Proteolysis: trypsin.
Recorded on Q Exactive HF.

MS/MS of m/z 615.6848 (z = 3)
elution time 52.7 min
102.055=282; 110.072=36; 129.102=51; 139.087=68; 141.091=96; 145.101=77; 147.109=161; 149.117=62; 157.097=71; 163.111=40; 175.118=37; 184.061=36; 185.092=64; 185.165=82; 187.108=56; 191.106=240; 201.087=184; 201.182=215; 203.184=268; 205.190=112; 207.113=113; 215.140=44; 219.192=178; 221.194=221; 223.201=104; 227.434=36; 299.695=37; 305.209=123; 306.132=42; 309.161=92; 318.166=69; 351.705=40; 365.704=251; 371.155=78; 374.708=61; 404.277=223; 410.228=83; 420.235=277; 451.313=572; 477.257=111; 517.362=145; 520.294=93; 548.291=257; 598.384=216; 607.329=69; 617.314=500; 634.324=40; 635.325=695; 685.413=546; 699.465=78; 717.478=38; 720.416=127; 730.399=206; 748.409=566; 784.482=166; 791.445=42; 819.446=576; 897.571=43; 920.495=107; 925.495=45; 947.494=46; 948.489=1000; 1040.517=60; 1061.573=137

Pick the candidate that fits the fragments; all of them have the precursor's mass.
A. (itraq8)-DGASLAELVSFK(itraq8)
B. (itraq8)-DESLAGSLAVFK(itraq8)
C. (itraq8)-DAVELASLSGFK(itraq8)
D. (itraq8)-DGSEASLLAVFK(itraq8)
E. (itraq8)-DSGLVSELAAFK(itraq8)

(itraq8)-DGASLAELVSFK(itraq8), choice A.

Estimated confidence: 0.99
Fragment matches: 451.313 is y1 | 598.384 is y2 | 299.695 is y2 2+ | 685.413 is y3 | 784.482 is y4 | 897.571 is y5 | 420.235 is b1 | 477.257 is b2 | 548.291 is b3 | 635.325 is b4 | 748.409 is b5 | 819.446 is b6 | 948.489 is b7 | 1061.573 is b8 | 617.314 is b4-H2O | 730.399 is b5-H2O | 520.294 is a3 | 607.329 is a4 | 720.416 is a5 | 791.445 is a6 | 920.495 is a7 | 187.108 is internal VS | 201.087 is internal AE | 102.055 is Imm-E | 305.209 is whole tag